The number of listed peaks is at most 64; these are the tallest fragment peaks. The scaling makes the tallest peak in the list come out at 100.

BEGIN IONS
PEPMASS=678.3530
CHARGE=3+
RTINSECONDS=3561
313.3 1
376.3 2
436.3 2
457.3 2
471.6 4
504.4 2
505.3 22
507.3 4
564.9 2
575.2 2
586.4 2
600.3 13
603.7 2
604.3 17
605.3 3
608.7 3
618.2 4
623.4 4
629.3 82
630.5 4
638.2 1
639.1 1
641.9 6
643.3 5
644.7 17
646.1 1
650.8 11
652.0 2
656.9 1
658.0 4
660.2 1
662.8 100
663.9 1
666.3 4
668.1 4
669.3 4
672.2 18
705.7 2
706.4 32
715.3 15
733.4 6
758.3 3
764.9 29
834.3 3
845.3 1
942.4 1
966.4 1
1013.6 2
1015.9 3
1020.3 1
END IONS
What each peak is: 505.3 y2+ +K[+229.1629]E; 604.3 y3+ +V; 733.4 y4+ +E; 834.3 y5+ +T; 575.2 b3+ +[+229.1629]-ESE; 672.2 b4+ +P; 507.3 b8++; 564.9 b9++ +D; 600.3 b10++ +A; 650.8 b11++ +T; 764.9 b13++ +EV; 641.9 b11-H2O++; 706.4 b12-H2O++; 715.3 b12++ or y4-H2O+; 605.3 y3+ isotope
Match: [+229.1629]-ESEPQAAADATEVK[+229.1629]E (highly likely)
Modified residues: a TMT 6/10/11-plex tag on the N-terminus and a TMT 6/10/11-plex tag on K14; Elemental formula: C80[13C]8H143N19[15N]2O33; Error: +0.3 ppm; Intensity explained: 40%; Backbone bonds with an ion: 8 of 14; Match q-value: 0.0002; Observed mass: 2032.037 Da; Cleavage: one end was not made by the enzyme; Order not fixed by the main ion series: E1-E3, Q5-A8, K14-E15

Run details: The biological source of the sample is Mus musculus. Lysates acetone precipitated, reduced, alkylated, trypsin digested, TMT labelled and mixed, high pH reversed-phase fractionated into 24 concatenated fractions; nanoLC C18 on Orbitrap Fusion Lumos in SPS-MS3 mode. Proteins were cut into peptides with trypsin. The experiment used CID for fragmentation. Fragments were measured at unit resolution, so match them within 0.5 m/z.